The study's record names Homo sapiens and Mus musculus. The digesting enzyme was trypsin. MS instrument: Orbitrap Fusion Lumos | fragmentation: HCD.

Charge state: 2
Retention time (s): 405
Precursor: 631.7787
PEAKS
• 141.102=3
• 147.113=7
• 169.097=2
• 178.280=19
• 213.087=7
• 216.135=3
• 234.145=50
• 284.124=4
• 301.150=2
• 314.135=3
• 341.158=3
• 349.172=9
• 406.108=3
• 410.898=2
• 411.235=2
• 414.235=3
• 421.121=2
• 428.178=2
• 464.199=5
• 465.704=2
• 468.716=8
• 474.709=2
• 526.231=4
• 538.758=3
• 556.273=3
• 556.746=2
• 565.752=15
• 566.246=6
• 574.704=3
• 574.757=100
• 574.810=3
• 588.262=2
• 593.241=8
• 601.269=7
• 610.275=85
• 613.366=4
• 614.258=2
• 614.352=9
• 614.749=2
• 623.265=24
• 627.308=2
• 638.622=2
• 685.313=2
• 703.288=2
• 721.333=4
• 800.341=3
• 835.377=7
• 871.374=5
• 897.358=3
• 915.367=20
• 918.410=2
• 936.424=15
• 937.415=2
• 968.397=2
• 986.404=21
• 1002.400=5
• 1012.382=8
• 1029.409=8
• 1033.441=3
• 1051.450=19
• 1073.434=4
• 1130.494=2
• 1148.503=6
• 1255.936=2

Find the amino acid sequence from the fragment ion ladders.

Since the precursor at m/z 631.7787 has charge 2+, its neutral mass is 1261.543 Da.

Beginning at water plus a proton (19.018), read the y ions from the C-terminus:
y1 147.113: +128.095 = K
y2 234.145: +87.032 = S
y3 349.172: +115.027 = D
y4 464.199: +115.027 = D
y5 593.241: +129.042 = E
y6 721.333: +128.092 = K
y7 835.377: +114.044 = N
y8 936.424: +101.047 = T
y9 1051.450: +115.026 = D
y10 1148.503: +97.053 = P
MH+ - last y ion: 114.05 = a mass that would fit N, or G + G

Here is the b series, read from the N-terminus and starting from a proton (1.007):
b 428.178: +427.171 = a gap, left open
b 1029.409: +601.231 = a gap, left open
Last b ion to MH+ minus water: 215.13 = possibly K + S

Partial sequence: [114.05]PDTNKEDDSK.

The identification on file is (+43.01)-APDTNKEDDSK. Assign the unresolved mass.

(+43.01)-A accounts for the 114.05 gap (calc. 114.043).
Its calculated mass is 1261.542 Da, and the precursor gives 1261.543.

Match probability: 0.90
Labelled peaks: y1 (147.113), y2 (234.145), y3 (349.172), y4 (464.199), y5 (593.241), y6 (721.333), y7 (835.377), y8 (936.424), y8 2+ (468.716), y9 (1051.450), y9 2+ (526.231), y10 (1148.503), y10 2+ (574.757), b4 (428.178), b9 (1029.409), y2-H2O (216.135), y8-H2O (918.410), y9-H2O (1033.441), y10-H2O (1130.494), y10-H2O 2+ (565.752), y10-NH3 2+ (566.246), b8-NH3 (897.358), b9-NH3 (1012.382), precursor-NH3 2+ (623.265), PD internal (213.087), PDT internal (314.135), PDTNK internal (556.273), PDTNKE internal (685.313)